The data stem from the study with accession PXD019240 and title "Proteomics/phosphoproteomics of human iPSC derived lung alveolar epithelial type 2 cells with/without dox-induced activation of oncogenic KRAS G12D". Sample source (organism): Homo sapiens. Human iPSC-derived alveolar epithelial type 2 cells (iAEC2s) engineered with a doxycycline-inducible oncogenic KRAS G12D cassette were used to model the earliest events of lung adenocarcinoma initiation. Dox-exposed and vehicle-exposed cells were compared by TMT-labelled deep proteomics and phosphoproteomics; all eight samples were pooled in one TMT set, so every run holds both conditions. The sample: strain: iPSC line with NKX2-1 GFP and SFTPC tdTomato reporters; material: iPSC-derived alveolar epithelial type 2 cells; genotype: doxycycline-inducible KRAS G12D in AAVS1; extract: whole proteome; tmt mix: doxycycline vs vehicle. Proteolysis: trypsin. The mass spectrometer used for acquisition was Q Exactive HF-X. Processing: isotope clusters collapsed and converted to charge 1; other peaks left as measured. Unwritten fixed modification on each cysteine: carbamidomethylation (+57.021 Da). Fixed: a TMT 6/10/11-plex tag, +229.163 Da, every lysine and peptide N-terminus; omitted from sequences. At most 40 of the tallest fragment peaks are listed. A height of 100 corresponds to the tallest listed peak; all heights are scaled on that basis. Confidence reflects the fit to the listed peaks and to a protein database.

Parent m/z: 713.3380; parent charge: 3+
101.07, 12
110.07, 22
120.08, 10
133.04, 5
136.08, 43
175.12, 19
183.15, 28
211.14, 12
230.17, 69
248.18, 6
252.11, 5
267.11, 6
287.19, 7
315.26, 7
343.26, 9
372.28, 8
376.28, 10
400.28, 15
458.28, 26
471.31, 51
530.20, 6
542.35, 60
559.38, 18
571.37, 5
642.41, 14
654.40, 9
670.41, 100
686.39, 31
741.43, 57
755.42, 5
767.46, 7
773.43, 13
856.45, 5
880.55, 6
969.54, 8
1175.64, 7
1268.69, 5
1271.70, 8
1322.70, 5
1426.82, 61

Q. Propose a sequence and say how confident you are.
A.
* GIAAQPLYAGYCNHENM, 99%

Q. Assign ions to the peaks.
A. 101.07: Q immonium, 110.07: H immonium, 133.04: C(cam) immonium, 136.08: Y immonium, 183.15: internal PL-CO, 211.14: internal PL, 230.17: intact tag, 252.11: internal NH, 267.11: internal HE, 287.19: b1, 372.28: a2, 400.28: b2, 471.31: b3, 530.20: y4, 542.35: b4, 642.41: a5, 670.41: b5, 767.46: b6, 880.55: b7

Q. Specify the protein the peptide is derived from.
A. Beta-hexosaminidase subunit beta (HEXB, P07686), residues 540 to 556.